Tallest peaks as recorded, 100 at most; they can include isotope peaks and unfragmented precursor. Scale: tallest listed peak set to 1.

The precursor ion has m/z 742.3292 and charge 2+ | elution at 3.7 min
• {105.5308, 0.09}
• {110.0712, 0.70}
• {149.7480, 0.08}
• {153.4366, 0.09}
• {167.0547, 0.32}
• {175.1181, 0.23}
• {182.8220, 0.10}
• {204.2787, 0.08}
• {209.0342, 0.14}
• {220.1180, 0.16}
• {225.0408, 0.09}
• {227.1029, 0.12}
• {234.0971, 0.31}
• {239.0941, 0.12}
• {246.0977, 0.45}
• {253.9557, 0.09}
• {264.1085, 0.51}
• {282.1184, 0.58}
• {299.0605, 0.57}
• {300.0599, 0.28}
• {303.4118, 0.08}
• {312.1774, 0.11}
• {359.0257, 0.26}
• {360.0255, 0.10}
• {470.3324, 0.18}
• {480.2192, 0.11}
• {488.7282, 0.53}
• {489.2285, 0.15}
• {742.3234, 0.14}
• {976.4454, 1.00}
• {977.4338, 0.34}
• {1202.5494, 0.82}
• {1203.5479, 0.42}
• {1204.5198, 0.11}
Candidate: GSHPEPGGGQMHHR
How sure: probable, 90%
Modifications: none
Formula: C60H90N24O19S
Calculated mass: 1482.6535 Da
Precursor error: -6.5 ppm
Explained intensity: 56%
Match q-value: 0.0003
Source protein: DUF1579 domain-containing protein (NITMOv2_0449, A0A0K2G7H0)
Position in protein: 150-163
Taxon: Nitrospira moscoviensis
Precursor neutral mass: 1482.644 Da
Stretches of unproven order: G1-H3, P4-E5, P6-H12
Ion assignments:
110.0712  imm. H
175.1181  y1
227.1029  int PE
264.1085  b3-H2O
282.1184  b3
312.1774  y2
480.2192  y9-NH3²⁺
488.7282  y9²⁺
489.2285  y9²⁺+i
976.4454  y9
1202.5494  y11
1203.5479  y11+i

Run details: Biological source: Nitrospira moscoviensis. Sample conditions: run type: fraction series; strain: M-1; genome: NZ_CP011801.1; material: cells; medium: NOB mineral salts medium with nitrite; setting: membrane bioreactor, steady state; extract: soluble protein fraction, high pH reversed-phase fractionated; fraction: high pH fraction 8. The digest was prepared with trypsin. The instrument in this experiment was Q Exactive.